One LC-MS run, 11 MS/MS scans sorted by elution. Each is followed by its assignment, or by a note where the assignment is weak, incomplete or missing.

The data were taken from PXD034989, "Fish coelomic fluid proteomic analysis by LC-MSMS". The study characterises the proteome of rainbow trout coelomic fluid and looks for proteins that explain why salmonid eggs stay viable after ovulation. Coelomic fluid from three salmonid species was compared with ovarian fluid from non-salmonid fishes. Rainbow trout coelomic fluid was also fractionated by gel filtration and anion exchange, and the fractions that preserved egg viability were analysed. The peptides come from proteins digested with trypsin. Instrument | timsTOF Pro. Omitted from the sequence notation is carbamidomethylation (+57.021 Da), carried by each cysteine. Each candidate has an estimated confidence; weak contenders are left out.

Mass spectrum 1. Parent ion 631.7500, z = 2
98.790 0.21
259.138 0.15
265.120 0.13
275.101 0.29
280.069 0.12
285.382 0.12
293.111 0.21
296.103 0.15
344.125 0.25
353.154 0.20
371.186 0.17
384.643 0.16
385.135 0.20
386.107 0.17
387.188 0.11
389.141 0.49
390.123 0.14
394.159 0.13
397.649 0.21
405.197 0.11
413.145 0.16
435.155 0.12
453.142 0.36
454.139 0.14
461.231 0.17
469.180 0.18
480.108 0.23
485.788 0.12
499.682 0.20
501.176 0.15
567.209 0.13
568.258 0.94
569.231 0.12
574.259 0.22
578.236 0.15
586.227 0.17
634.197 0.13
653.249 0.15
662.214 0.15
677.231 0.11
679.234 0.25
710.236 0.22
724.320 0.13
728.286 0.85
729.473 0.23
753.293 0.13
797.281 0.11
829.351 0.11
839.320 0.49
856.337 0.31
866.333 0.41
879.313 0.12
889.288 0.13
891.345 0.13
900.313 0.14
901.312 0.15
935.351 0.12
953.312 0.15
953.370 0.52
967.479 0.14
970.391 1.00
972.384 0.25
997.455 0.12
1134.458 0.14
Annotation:
m/z 405.197: y3
m/z 568.258: y4
m/z 728.286: y5
m/z 856.337: y6
m/z 970.391: y7
m/z 293.111: b2
m/z 387.188: y3-H2O
m/z 839.320: y6-NH3
m/z 953.370: y7-NH3
m/z 275.101: b2-H2O
m/z 389.141: b3-H2O
m/z 390.123: b3-NH3
m/z 677.231: b5-H2O
m/z 265.120: a2
m/z 453.142: int. CYE
Call: EYNQCYEEK
Match probability: 0.95
Not ruled out: none
Calculated monoisotopic mass: 1261.4921 Da | Observed mass: 1261.485 Da

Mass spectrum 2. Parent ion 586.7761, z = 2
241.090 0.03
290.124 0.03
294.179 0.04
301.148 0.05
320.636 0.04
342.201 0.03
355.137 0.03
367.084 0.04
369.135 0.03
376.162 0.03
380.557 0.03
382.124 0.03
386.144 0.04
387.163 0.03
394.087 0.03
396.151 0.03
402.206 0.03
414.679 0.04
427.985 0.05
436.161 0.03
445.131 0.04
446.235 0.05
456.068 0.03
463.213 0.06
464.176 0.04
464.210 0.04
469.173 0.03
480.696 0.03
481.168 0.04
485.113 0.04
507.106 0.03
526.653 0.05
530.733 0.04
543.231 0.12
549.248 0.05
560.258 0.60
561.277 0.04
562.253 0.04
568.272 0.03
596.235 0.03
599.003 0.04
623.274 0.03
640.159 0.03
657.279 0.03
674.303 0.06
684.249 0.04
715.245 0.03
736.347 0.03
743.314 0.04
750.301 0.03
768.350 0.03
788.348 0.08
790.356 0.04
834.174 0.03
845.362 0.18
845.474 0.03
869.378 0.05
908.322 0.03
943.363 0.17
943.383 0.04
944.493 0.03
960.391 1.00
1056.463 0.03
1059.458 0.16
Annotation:
m/z 463.213: y4
m/z 560.258: y5
m/z 674.303: y6
m/z 788.348: y7
m/z 845.362: y8
m/z 960.391: y9
m/z 480.696: y9^2
m/z 1059.458: y10
m/z 543.231: y5-NH3
m/z 657.279: y6-NH3
m/z 414.679: y8-NH3^2
m/z 943.363: y9-NH3
Call: LVDGNNPCAGR
Match probability: 0.85
Not ruled out: LVNGDNPCAGR - 0.15
More than one peptide fits the precursor and some of the fragments.
Calculated monoisotopic mass: 1171.5404 Da | Observed mass: 1171.538 Da

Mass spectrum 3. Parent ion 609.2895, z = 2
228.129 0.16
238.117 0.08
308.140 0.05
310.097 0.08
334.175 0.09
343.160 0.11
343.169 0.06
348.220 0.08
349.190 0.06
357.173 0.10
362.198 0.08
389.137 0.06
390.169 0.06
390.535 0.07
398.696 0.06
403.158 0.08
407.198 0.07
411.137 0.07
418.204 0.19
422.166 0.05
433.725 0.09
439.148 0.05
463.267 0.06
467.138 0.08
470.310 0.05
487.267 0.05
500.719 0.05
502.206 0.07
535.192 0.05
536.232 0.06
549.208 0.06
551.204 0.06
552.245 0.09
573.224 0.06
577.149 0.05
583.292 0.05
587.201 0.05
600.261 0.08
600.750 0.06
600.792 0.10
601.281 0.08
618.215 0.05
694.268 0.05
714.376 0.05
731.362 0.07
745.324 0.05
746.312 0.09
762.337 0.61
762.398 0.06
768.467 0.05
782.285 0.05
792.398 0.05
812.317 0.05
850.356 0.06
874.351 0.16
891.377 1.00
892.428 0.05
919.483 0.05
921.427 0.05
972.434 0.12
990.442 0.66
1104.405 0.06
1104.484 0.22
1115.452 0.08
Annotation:
m/z 418.204: y3
m/z 762.337: y6
m/z 891.377: y7
m/z 990.442: y8
m/z 1104.484: y9
m/z 874.351: y7-NH3
m/z 972.434: y8-H2O
m/z 343.160: int. NVE
Call: INVENTEENR
Match probability: 0.98
Not ruled out: none
Calculated monoisotopic mass: 1216.5684 Da | Observed mass: 1216.564 Da

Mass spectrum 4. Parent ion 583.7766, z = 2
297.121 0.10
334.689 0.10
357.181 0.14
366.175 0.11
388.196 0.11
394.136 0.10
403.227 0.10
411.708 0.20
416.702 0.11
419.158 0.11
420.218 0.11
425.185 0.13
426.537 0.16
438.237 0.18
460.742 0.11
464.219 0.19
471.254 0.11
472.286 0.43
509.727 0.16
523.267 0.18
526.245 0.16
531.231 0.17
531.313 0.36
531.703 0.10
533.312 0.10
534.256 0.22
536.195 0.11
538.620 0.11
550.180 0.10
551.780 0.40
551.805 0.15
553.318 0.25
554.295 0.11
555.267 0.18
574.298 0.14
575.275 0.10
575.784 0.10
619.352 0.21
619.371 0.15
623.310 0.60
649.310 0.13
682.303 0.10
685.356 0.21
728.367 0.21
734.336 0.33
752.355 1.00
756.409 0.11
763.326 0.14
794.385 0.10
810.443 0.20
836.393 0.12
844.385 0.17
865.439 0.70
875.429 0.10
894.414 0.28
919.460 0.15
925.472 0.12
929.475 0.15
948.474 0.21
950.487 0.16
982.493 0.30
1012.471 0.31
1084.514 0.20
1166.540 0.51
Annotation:
m/z 438.237: y3
m/z 623.310: y5
m/z 752.355: y6
m/z 865.439: y7
m/z 1012.471: y8
m/z 555.267: y9^2
m/z 734.336: y6-H2O
m/z 948.474: y8-CH4SO
m/z 523.267: y9-CH4SO^2
m/z 551.780: parent-CH4SO^2
m/z 1166.540: parent
Call: GPM[Oxidation]IEGQQYK
Match probability: 0.95
Not ruled out: none
Calculated monoisotopic mass: 1165.5438 Da | Observed mass: 1165.539 Da

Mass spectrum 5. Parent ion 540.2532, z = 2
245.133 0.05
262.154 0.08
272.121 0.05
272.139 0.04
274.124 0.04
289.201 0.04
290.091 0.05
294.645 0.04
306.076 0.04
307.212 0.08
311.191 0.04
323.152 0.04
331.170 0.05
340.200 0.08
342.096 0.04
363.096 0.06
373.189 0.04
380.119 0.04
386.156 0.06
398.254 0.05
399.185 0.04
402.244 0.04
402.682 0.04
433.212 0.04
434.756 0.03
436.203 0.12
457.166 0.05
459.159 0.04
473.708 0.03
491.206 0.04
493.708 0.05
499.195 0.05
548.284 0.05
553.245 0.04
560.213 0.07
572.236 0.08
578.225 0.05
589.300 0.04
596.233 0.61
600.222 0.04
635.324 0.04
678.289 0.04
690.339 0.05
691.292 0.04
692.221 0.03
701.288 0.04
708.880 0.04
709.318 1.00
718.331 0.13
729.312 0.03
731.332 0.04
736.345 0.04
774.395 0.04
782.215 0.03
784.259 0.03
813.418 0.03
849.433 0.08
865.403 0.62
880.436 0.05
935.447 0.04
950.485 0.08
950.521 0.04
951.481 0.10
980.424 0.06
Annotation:
m/z 436.203: y4
m/z 596.233: y5
m/z 709.318: y6
m/z 865.403: y8
m/z 433.212: y8^2
m/z 272.121: b3
m/z 731.332: b7
m/z 578.225: y5-H2O
m/z 363.096: int. CSD
m/z 373.189: int. VIC
Call: DVGVICSDSK
Match probability: 0.90
Not ruled out: none
Calculated monoisotopic mass: 1078.4965 Da | Observed mass: 1078.492 Da

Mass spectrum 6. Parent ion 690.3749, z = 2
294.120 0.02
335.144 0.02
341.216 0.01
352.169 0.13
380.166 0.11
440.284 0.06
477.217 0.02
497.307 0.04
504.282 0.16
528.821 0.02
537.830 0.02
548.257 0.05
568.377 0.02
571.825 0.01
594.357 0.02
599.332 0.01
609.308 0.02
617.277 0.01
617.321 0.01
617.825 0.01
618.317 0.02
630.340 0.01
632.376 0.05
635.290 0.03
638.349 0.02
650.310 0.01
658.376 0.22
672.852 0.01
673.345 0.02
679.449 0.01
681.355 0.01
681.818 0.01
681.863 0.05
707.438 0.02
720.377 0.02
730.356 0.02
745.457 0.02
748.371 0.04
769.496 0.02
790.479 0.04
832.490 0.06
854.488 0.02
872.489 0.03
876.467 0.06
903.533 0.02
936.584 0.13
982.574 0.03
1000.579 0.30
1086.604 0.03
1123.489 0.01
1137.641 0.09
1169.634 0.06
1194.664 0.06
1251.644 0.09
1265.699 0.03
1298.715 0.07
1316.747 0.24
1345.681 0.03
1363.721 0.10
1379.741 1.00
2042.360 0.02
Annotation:
m/z 632.376: y5
m/z 745.457: y6
m/z 903.533: y8
m/z 1000.579: y9
m/z 380.166: b3
m/z 477.217: b4
m/z 635.290: b6
m/z 748.371: b7
m/z 982.574: y9-H2O
m/z 617.277: b6-H2O
m/z 730.356: b7-H2O
m/z 352.169: a3
m/z 720.377: a7
m/z 681.863: parent-NH3^2
m/z 1379.741: parent
Call: MFTPSALSRITR
Match probability: 0.55
Not ruled out: none
Observed mass: 1378.735 Da

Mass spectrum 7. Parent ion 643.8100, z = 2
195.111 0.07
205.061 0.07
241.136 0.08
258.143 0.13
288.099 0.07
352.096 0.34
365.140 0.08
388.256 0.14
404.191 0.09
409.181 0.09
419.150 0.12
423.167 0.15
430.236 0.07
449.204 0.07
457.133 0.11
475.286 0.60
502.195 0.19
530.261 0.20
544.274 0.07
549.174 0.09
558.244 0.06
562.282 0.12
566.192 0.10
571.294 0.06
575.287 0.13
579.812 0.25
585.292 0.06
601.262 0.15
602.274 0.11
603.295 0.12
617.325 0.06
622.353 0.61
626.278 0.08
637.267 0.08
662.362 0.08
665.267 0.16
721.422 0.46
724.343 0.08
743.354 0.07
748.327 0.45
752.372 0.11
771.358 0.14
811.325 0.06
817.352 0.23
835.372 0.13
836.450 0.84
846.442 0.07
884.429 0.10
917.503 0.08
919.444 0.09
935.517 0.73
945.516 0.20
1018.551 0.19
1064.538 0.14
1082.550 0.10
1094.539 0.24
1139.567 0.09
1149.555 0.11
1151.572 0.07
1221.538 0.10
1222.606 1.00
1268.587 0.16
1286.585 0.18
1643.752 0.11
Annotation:
m/z 388.256: y3
m/z 475.286: y4
m/z 622.353: y5
m/z 721.422: y6
m/z 836.450: y7
m/z 935.517: y8
m/z 1082.550: y9
m/z 1139.567: y10
m/z 205.061: b2
m/z 352.096: b3
m/z 566.192: b5
m/z 665.267: b6
m/z 258.143: y2-NH3
m/z 917.503: y8-H2O
m/z 1018.551: y9-CH4SO
m/z 1064.538: y9-H2O
m/z 288.099: b3-CH4SO
m/z 502.195: b5-CH4SO
m/z 601.262: b6-CH4SO
m/z 748.327: b7-CH4SO
m/z 637.267: a6
m/z 449.204: int. DVFS
Call: M[Oxidation]GM[Oxidation]VDVFSLQK
Match probability: 0.99
Not ruled out: none
Calculated monoisotopic mass: 1285.6046 Da | Observed mass: 1285.605 Da

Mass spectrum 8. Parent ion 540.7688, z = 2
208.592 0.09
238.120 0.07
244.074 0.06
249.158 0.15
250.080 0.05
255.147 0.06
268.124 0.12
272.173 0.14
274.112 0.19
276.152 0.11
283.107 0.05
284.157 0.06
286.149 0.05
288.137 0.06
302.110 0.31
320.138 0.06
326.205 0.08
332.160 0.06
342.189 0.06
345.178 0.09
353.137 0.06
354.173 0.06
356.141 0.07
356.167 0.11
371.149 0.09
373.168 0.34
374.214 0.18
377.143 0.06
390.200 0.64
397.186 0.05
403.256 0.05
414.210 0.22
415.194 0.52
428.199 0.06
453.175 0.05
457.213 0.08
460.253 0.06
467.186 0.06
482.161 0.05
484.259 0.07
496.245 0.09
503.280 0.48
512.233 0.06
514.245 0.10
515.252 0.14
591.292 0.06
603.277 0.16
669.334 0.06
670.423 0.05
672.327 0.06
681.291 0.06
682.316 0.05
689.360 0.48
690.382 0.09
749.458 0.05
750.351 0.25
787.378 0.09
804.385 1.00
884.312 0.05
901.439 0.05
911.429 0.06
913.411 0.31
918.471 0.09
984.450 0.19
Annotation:
m/z 276.152: y2
m/z 390.200: y3
m/z 503.280: y4
m/z 689.360: y5
m/z 345.178: y5^2
m/z 804.385: y6
m/z 373.168: y3-NH3
m/z 672.327: y5-NH3
m/z 787.378: b6-H2O
m/z 249.158: a2
m/z 414.210: int. WIN
m/z 415.194: int. LDW
Call: YLDWINEK
Match probability: 0.85
Not ruled out: none
Calculated monoisotopic mass: 1079.5288 Da | Observed mass: 1079.523 Da

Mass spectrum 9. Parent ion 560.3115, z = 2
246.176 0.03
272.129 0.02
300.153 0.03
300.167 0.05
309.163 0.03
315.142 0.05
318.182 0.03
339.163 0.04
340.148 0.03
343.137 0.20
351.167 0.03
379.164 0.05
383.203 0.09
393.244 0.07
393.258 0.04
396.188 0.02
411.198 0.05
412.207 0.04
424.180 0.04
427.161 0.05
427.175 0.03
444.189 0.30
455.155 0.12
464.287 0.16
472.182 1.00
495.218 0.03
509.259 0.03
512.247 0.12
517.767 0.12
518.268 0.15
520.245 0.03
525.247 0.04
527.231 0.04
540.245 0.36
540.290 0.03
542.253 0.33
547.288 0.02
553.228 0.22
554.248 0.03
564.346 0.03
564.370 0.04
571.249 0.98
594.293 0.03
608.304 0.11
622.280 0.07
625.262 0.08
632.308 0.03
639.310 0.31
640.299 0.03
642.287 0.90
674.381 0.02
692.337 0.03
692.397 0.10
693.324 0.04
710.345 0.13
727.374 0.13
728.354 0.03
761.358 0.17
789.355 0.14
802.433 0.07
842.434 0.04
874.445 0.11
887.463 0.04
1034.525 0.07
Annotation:
m/z 246.176: y2
m/z 393.244: y3
m/z 464.287: y4
m/z 692.397: y6
m/z 272.129: b3
m/z 727.374: b7
m/z 874.445: b8
m/z 674.381: y6-H2O
m/z 411.198: b4-NH3
m/z 639.310: b6-NH3
m/z 710.345: b7-NH3
Call: SPSRLDAFVK
Match probability: 0.70
Not ruled out: none
Observed mass: 1118.608 Da

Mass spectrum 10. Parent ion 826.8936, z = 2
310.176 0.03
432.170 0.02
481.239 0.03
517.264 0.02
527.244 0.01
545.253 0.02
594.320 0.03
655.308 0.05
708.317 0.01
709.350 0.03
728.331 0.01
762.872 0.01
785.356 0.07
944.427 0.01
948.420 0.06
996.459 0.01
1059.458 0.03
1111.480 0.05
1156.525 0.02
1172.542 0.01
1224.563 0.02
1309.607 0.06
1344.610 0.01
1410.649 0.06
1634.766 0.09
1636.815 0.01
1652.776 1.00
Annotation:
m/z 310.176: y2
m/z 728.331: y5
m/z 1059.458: y8
m/z 1172.542: y9
m/z 481.239: b4
m/z 594.320: b5
m/z 1652.776: parent
Call: THLELMAEM[Oxidation]RDYK
Match probability: 0.60
Not ruled out: THLELM[Oxidation]AEMRDYK - 0.10
These differ only in where the modification sits.
Observed mass: 1651.773 Da

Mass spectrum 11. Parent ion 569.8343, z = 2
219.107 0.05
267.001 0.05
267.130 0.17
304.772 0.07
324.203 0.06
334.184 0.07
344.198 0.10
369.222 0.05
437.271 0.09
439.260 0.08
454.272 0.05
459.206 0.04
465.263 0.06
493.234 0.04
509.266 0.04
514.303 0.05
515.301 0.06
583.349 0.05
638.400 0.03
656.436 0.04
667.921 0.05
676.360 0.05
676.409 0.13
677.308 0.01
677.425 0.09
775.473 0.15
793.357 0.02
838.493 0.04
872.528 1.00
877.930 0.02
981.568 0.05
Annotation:
m/z 439.260: b4
m/z 638.400: b6
m/z 838.493: b8
Call: NKPVAKEAPGK
Match probability: 0.40
Not ruled out: none
Observed mass: 1137.654 Da